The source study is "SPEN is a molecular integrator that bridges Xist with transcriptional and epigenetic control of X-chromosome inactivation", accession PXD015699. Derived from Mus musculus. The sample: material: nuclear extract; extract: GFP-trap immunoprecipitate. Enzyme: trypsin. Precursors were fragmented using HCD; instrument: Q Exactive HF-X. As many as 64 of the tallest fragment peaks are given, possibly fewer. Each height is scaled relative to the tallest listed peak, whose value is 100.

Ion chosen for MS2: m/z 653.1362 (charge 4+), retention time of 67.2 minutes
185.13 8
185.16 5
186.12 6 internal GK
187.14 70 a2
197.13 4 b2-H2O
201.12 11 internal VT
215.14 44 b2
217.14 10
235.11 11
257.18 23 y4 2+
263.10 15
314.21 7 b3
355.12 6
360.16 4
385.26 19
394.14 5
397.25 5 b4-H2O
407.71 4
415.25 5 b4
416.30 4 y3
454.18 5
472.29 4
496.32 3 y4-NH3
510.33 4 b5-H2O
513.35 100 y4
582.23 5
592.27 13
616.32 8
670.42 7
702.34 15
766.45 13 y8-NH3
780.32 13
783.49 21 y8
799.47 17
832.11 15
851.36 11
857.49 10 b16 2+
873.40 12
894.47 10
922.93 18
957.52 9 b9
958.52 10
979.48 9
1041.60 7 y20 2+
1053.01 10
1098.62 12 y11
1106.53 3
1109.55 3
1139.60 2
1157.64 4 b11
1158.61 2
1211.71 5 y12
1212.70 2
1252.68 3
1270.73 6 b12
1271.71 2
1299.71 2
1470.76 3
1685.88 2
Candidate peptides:
1. TLVTLGKEDLSIKISDLGGGVPLRK, probability 0.99
Modifications: none
Elemental formula: C116H205N31O36
Explained intensity: 56%
Cleavages seen: 13 of 24
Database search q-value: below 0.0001
Precursor neutral mass: 2608.516 Da
Residues whose order the peaks leave open: T1-L2, G6-D9, L10-S11, S15-D16, G18-V21, L23-K25